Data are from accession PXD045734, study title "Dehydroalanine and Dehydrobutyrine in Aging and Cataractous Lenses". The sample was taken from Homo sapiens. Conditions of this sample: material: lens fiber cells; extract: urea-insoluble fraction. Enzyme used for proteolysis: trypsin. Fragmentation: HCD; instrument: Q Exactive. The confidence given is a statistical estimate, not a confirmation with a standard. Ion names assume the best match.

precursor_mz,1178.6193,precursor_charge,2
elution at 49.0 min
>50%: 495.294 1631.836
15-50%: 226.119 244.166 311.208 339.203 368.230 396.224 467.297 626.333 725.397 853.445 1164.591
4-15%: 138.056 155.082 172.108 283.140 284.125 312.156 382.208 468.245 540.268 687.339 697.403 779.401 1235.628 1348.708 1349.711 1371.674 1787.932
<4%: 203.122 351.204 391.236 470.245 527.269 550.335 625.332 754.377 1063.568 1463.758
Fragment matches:
  244.166 y2 +PK
  391.236 y3 +F
  625.332 y5 +FS
  754.377 y6 +E
  853.445 y7 +V
  1164.591 y10 +PVD
  1235.628 y11 +A
  1348.708 y12 +L
  1463.758 y13 +D
  1631.836 y15 +PA
  1787.932 y17 +GV
  1063.568 y21(2+)
  626.333 b7
  725.397 b8 +V
  203.122 a2
  697.403 a8
  155.082 internal PG
  226.119 internal PGA
  284.125 internal PAD
  312.156 internal PVD
  339.203 internal PGAL
  396.224 internal PGALG
  468.245 internal PADLA
  495.294 internal PGALGV
  540.268 internal PVDVE
  687.339 internal PVDVEF
  1349.711 y12 isotope
Likeliest peptide: MVPGALGVPADLAPVDVEFSFPK [99%]
Mods: none
Elemental formula: C110H170N24O31S
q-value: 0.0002
Protein: Periaxin (PRX, Q9BXM0)
Organism: Homo sapiens
Observed mass: 2355.224 Da
Order not shown by the fragments: M1-V2, P3-L6, P9-A10, P14-D16, F19-S20, P22-K23